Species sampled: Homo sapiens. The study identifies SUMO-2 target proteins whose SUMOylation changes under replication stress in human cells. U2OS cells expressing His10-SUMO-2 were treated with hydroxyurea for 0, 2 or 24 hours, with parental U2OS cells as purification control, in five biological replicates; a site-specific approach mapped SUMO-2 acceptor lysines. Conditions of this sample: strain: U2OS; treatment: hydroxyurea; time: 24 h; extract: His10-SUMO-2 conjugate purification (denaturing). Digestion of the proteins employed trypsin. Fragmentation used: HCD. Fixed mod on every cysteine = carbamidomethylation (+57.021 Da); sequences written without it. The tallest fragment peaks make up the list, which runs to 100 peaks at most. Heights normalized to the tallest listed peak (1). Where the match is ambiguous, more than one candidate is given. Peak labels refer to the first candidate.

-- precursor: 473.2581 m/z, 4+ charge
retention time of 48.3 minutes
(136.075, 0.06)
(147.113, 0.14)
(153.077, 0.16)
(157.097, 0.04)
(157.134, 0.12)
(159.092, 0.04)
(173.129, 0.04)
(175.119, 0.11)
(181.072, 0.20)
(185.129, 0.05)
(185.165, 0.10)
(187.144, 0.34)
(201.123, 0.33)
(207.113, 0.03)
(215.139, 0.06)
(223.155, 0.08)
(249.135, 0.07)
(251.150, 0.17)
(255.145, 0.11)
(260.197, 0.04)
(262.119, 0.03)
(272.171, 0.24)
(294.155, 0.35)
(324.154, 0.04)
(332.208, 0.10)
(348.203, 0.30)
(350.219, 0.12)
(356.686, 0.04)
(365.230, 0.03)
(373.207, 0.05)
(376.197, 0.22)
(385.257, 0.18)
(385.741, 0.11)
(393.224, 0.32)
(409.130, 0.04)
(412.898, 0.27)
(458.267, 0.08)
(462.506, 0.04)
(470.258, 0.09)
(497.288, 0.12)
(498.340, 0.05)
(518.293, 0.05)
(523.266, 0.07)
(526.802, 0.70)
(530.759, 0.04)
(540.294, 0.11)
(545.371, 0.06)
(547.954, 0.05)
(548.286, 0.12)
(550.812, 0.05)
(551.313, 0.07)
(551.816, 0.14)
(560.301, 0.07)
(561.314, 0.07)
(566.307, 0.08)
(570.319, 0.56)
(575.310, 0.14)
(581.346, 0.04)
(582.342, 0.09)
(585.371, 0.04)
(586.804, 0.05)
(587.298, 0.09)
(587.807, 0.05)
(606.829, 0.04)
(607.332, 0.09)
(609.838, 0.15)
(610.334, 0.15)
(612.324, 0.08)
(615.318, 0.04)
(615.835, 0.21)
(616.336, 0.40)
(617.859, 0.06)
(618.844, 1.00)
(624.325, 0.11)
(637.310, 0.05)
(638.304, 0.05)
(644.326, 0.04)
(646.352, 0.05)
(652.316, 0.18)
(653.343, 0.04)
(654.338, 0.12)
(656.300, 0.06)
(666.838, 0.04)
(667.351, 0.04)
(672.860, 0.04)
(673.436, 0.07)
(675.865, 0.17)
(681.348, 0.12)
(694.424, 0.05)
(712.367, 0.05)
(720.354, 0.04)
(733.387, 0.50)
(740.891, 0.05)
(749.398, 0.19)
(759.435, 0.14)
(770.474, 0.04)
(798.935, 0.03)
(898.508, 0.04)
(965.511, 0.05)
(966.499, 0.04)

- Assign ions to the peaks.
  y11^2+ at 618.84; y9^2+ at 526.80; y10^2+ at 570.32; b2 at 294.16; internal SI at 201.12; b3 at 393.22; y11^3+ at 412.90; y2 at 272.17; b6^2+ at 376.20; b1 at 181.07; y13^2+ at 749.40; y3 at 385.26; internal PSHRSS at 652.32; y12^2+ at 675.87; a1 at 153.08; y11-NH3^2+ at 610.33; y11-H2O^2+ at 609.84; y7 at 759.44; b5 at 654.34; y2-NH3 at 255.15; y1 at 175.12; b4 at 540.29; y8^2+ at 458.27; y10-H2O^2+ at 561.31; y4 at 498.34; y9-NH3^2+ at 518.29; b5-NH3 at 637.31; y13-NH3^2+ at 740.89; y5 at 585.37; y12-NH3^2+ at 667.35; internal SI-CO at 173.13; b11-H2O^2+ at 644.33; y8-NH3 at 898.51; y14^2+ at 798.94; a3 at 365.23; internal FN at 262.12

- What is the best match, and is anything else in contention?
  1. [Carbamyl]-HLVFNPSHRSSSILPR (prob. 0.99)

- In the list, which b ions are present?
  b1, b2, b3, b4, b5 and b6.

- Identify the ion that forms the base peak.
  The peak at m/z 618.844 is y11^2+: the last 11 residues (PSHRSSSILPR), charge 2+.

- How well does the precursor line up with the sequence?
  +0.7 ppm, based on a calculated m/z of 473.2578.

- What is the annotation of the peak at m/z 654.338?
  m/z 654.338 represents b5, namely the first 5 residues (HLVFN), charge 1+.